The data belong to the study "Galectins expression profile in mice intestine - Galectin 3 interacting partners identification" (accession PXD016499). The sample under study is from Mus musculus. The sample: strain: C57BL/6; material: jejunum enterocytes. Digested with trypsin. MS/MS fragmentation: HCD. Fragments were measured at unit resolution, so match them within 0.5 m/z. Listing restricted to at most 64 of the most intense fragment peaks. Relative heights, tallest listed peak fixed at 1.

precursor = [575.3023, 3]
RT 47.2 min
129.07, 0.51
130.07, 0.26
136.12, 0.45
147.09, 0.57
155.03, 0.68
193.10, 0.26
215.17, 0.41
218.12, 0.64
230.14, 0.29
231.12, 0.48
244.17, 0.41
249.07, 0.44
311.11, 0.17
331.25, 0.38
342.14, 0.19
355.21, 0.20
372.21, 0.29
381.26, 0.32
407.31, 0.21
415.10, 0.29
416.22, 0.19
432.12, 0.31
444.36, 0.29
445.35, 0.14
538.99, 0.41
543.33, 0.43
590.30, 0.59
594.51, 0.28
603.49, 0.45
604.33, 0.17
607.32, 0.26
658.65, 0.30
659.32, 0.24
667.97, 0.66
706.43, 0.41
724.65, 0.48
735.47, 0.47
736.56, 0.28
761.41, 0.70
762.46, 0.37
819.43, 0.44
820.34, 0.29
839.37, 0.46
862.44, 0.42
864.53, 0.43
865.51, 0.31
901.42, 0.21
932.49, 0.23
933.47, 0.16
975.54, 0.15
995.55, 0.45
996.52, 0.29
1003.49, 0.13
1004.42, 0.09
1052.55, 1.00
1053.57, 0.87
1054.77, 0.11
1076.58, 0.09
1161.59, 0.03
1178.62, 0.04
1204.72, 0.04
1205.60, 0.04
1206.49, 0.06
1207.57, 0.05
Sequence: EFLEETLTPEKYPK - highly likely
Modifications: none
Formula: C80H122N16O26
Calculated monoisotopic mass: 1722.8716 Da
Intensity explained: 34%
Backbone bonds with an ion: 9 of 13
Protein match: Chloride intracellular channel protein 5 (Clic5, Q8BXK9)
Measured neutral mass: 1722.885 Da
Cleavage: one end was not made by the enzyme
Order taken from the database: E1-F2, L7-T8, P9-K11
Fragment annotation:
761.41 y6+
667.97 y11++
147.09 y1+
129.07 y1-H2O+
724.65 y12++
136.12 Y immonium
603.49 y10++
249.07 a2+
862.44 y7+ or b7+
538.99 y9++
244.17 y2+
762.46 y6+ M+1
381.26 y6++
432.12 y7++ or b7++
372.21 b3-H2O+
407.31 y3+
975.54 y8+
1076.58 y9+
1161.59 a10+